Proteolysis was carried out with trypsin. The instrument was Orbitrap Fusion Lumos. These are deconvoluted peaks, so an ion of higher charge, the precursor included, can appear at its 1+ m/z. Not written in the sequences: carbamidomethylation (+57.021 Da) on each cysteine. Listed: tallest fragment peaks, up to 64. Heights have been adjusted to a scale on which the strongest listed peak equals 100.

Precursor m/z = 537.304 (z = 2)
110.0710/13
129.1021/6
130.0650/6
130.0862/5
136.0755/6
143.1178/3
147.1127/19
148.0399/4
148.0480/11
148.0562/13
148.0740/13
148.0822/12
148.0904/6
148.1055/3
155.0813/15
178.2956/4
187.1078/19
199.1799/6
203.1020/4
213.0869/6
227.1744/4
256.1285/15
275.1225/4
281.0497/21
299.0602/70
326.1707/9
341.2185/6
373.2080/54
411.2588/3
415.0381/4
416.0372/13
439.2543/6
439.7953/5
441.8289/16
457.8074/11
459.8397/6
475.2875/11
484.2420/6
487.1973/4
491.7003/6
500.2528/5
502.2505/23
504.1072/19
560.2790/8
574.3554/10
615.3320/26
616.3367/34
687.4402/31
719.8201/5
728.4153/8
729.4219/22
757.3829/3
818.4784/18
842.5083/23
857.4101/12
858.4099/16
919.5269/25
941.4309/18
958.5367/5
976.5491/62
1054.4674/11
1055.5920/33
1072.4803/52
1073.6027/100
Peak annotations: 147.1127 [y1], 475.2875 [y4], 574.3554 [y5], 687.4402 [y6], 818.4784 [y7], 919.5269 [y8], 976.5491 [y9], 155.0813 [b2], 256.1285 [b3], 500.2528 [b5], 129.1021 [y1-H2O], 130.0862 [y1-NH3], 958.5367 [y9-H2O], 1073.6027 [prec]
Putative peptide: PGTMLVNTIK
Est. probability: 0.99
Close rivals: none
Molecular formula: C47H84N12O14S | Monoisotopic mass: 1072.5951 Da | Explained intensity: 32% | Bond coverage: 7 of 9 | Observed mass: 1072.593 Da